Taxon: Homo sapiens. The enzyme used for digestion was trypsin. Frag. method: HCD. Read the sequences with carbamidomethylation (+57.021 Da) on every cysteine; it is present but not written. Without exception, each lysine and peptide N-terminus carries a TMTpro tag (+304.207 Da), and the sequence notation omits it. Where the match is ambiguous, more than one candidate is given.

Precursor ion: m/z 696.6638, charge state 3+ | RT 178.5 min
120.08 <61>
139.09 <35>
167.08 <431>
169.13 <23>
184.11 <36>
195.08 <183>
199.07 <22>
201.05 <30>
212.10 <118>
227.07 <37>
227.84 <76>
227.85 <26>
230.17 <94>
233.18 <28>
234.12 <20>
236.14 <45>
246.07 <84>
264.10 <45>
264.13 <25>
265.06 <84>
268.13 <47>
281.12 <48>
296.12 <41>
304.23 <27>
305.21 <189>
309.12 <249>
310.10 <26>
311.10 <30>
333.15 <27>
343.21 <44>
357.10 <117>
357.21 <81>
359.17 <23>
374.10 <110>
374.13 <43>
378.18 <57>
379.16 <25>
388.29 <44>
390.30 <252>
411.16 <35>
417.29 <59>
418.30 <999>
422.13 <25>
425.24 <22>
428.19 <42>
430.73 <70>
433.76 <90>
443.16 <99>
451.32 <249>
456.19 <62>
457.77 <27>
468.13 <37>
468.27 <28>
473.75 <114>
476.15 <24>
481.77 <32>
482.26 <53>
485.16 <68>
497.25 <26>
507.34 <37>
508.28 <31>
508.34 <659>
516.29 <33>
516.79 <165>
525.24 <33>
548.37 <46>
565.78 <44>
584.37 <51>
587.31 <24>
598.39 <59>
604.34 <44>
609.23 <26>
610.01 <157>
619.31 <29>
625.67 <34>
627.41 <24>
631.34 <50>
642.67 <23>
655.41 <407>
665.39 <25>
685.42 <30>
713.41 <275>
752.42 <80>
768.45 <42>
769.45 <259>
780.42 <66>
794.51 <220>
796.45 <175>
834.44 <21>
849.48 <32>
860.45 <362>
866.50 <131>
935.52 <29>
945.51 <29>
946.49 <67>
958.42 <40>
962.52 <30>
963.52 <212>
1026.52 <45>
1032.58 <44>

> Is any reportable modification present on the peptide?
Yes. On the peptide: phosphorylation on S3, oxidation on M5 and phosphorylation on S7.

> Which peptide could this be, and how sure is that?
IPS[Phospho]EM[Oxidation]PS[Phospho]PNFGK
Confidence in the match: 99%

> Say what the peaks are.
451.32 (y1), 508.34 (y2), 655.41 (y3), 769.45 (y4), 866.50 (y5), 433.76 (y5++), 565.78 (y7++), 418.30 (b1), 958.42 (b5), 752.42 (y4-NH3), 849.48 (y5-NH3), 425.24 (y5-NH3++), 935.52 (y6-H3PO4), 468.27 (y6-H3PO4++), 1032.58 (y7-H3PO4), 516.79 (y7-H3PO4++), 584.37 (b3-H3PO4), 713.41 (b4-H3PO4), 860.45 (b5-H3PO4), 390.30 (a1), 184.11 (PN-CO internal), 212.10 (PN internal), 265.06 (PS[Phospho] internal), 359.17 (PNF internal), 476.15 (PS[Phospho]PN internal), 120.08 (imm F), 305.21 (intact tag)

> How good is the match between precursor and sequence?
A theoretical m/z of 696.6638 puts the error at -0.1 ppm.

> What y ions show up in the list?
y1, y2, y3, y4, y5 and y7.